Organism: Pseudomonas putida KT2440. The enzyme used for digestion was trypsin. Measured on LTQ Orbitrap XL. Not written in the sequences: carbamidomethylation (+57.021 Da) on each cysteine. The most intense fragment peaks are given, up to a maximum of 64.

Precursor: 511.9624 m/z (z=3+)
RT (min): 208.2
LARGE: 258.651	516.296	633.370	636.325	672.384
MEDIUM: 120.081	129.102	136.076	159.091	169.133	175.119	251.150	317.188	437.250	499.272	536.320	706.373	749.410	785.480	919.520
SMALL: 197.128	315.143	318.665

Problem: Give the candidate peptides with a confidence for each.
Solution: LHWAQLLGVPMIR
Estimated confidence: almost certain, 99%

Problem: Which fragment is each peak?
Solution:
159.091	imm(W)
169.133	internal VP-CO
175.119	y1
197.128	internal VP
251.150	b2
258.651	y4(2+)
318.665	b5(2+)
499.272	y4-NH3
516.296	y4
636.325	b5
672.384	y6
749.410	b6
785.480	y7
919.520	b8

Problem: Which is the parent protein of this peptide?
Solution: Transcriptional regulator, LysR family (PP_2695, Q88JF4), residues 189 to 201.

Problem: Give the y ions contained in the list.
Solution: y1, y4, y6 and y7.

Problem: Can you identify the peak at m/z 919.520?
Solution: The peak at m/z 919.520 is b8: the first 8 residues (LHWAQLLG), charge 1+.

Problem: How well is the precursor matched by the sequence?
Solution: theoretical_mz=511.9623; error=+0.3 ppm.